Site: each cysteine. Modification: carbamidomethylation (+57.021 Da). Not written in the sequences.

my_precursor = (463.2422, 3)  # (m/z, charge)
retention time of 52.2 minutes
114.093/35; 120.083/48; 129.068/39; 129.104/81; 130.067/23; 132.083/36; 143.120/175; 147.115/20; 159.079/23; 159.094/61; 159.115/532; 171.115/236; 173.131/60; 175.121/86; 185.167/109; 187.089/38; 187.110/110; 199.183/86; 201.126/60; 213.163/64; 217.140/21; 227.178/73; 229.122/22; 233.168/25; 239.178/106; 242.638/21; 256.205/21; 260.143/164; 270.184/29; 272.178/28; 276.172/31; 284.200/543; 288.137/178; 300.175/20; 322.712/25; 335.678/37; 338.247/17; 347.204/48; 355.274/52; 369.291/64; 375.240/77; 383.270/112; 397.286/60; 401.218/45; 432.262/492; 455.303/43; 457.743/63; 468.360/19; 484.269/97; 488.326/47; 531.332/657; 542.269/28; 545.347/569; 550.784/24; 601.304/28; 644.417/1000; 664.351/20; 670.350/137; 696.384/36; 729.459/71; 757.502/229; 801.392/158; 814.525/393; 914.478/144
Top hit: SVTWLMWHTAR - 99%
Modifications: none
Theoretical neutral mass: 1386.6867 Da
Error: +13.0 ppm
Share of listed intensity explained: 20%
Protein: DUF664 domain-containing protein (RAK27_10970, A0AAW9K374)
Organism: Carnobacterium maltaromaticum
Labelled peaks: 175.12 y1, 347.20 y3, 484.27 y4, 242.64 y4^2, 670.35 y5, 335.68 y5^2, 801.39 y6, 914.48 y7, 457.74 y7^2, 550.78 y8^2, 601.30 y9^2, 187.11 b2, 542.27 y8-NH3^2, 159.12 a2, 159.09 W immonium

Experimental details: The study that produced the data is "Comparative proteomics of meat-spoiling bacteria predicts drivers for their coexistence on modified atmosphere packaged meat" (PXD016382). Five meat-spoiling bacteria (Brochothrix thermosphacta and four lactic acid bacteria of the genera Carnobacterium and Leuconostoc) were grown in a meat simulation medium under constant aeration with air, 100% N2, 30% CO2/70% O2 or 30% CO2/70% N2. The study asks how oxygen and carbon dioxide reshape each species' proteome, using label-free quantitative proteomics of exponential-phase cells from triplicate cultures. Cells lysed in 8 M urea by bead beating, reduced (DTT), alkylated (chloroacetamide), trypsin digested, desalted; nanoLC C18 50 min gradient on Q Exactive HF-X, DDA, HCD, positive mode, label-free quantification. The digest was prepared with trypsin. These are HCD spectra acquired on Q Exactive HF-X.